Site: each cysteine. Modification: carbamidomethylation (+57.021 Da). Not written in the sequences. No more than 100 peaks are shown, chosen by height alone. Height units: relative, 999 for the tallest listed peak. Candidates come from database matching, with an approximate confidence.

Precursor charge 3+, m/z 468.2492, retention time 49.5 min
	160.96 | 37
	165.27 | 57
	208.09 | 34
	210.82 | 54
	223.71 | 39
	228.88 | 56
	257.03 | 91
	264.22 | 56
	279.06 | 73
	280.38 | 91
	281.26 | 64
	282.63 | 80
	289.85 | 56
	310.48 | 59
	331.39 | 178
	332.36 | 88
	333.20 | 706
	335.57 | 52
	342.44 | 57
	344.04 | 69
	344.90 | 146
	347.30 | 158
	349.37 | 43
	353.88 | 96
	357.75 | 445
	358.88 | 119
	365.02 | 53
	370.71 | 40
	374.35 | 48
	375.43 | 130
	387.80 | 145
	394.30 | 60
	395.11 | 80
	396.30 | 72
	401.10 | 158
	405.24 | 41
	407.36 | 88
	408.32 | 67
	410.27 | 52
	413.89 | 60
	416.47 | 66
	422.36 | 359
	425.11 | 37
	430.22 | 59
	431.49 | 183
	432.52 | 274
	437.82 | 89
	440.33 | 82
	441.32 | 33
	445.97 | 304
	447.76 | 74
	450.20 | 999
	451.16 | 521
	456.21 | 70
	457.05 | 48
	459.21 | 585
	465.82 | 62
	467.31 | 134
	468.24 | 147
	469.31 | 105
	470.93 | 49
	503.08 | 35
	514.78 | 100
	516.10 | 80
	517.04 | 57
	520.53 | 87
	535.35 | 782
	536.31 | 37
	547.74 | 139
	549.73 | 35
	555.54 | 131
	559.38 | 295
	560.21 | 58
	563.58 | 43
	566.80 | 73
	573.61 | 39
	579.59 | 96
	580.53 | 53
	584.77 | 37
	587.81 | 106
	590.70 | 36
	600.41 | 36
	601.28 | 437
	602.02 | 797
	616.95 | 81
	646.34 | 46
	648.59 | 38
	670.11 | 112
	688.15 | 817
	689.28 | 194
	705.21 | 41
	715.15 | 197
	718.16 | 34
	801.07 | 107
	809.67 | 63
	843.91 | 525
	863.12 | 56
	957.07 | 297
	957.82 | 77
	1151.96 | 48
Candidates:
* DLQNMLEIIGEK: 99%
Monoisotopic mass: 1401.7174 Da
Intensity explained: 41%
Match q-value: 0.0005
Protein's organism: Trichococcus patagoniensis
Residues whose order the peaks leave open: D1-L2, Q3-N4, G10-K12
Fragment ions:
y3: 333.20
y4: 445.97
y5: 559.38
y6: 688.15
y6²⁺: 344.90
y7: 801.07
y7²⁺: 401.10
y10²⁺: 587.81
b2: 228.88
b4: 470.93
b5: 602.02
b6: 715.15
b6²⁺: 357.75
b7²⁺: 422.36
b8: 957.07
b9²⁺: 535.35
y9-H2O²⁺: 514.78
y5 13C: 560.21
y6 13C: 689.28

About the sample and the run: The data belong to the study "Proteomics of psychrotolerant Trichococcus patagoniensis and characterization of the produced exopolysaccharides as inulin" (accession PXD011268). This one is from Trichococcus patagoniensis. Recorded for this sample: strain: DSM 18806T; material: cells; treatment: growth at 30 °C; extract: French press lysate, in-gel tryptic digest; fraction: gel slice b. Proteolytic enzyme: trypsin. The mass spectrometer used was LTQ Orbitrap, with CID as the fragmentation method. The fragment scans are low resolution (about ±0.5 m/z).